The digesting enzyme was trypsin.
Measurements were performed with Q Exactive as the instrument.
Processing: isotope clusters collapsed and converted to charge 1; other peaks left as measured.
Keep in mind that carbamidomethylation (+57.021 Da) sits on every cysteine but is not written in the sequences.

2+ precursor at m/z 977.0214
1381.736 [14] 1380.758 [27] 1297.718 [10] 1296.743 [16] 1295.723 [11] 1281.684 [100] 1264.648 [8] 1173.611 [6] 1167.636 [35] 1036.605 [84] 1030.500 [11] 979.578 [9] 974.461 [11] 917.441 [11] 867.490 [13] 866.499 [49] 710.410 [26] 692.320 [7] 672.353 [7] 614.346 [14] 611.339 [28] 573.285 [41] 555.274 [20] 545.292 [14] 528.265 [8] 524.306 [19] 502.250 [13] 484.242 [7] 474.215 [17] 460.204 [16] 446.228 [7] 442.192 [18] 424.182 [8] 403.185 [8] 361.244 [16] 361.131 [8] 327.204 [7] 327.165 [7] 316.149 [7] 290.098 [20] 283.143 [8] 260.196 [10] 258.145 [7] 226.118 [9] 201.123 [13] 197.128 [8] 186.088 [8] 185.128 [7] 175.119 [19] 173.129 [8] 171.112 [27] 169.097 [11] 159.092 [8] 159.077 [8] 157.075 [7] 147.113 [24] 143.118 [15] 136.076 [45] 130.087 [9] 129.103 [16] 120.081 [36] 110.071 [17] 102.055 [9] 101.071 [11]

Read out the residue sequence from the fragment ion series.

The precursor is at m/z 977.0214, its charge is 2+, and its neutral mass is 1952.028 Da.

Start at 19.018 (water plus a proton) and follow the y series from the C-terminus:
y1 147.113: +128.095 = K
y2 260.196: +113.083 = L/I
y3 361.244: +101.048 = T
y4 524.306: +163.062 = Y
y5 611.339: +87.033 = S
y6 710.410: +99.071 = V
y 866.499: +156.089 = perhaps R, or G + V (order unknown)
y 979.578: +113.079 = L/I
y 1036.605: +57.027 = G
y 1167.636: +131.031 = M
y 1281.684: +114.048 = N
y 1380.758: +99.074 = V
Going from the last y ion to the whole peptide (MH+): 572.28 = residues not identified by this step

The b series is read from the N-terminus and starts from a proton (1.007):
b2 171.112: +170.105 = perhaps A + V, or G + L/I (order unknown)
b3 258.145: +87.033 = S
b5 460.204: +202.059 = perhaps A + M, or D + S (order unknown)
b6 573.285: +113.081 = L/I
b7 672.353: +99.068 = V
b9 917.441: +245.088 = perhaps M + N (order unknown)
b10 974.461: +57.020 = G

Result: {170.105}S{202.059}LVNMGL{156.089}VSYTLK, incomplete where a mass is shown. Read L as L or I.

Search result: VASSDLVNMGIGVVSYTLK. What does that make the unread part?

Gap 170.105 -> VA (170.106)
Gap 202.059 -> SD (202.059)
Gap 156.089 -> GV (156.090)
Whole peptide: calculated 1952.029 Da, measured 1952.028.

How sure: 0.99
Interpreted peaks:
  147.113 y1
  260.196 y2
  361.244 y3
  524.306 y4
  611.339 y5
  710.410 y6
  866.499 y8
  979.578 y9
  1036.605 y10
  1167.636 y11
  1281.684 y12
  1380.758 y13
  171.112 b2
  258.145 b3
  460.204 b5
  573.285 b6
  672.353 b7
  917.441 b9
  974.461 b10
  129.103 y1-H2O
  130.087 y1-NH3
  1264.648 y12-NH3
  327.165 b4-H2O
  442.192 b5-H2O
  555.274 b6-H2O
  143.118 a2
  545.292 a6
  159.077 internal AS
  290.098 internal SSD
  316.149 internal SDL
  327.204 internal LVN
  403.185 internal SSDL
  136.076 immonium Y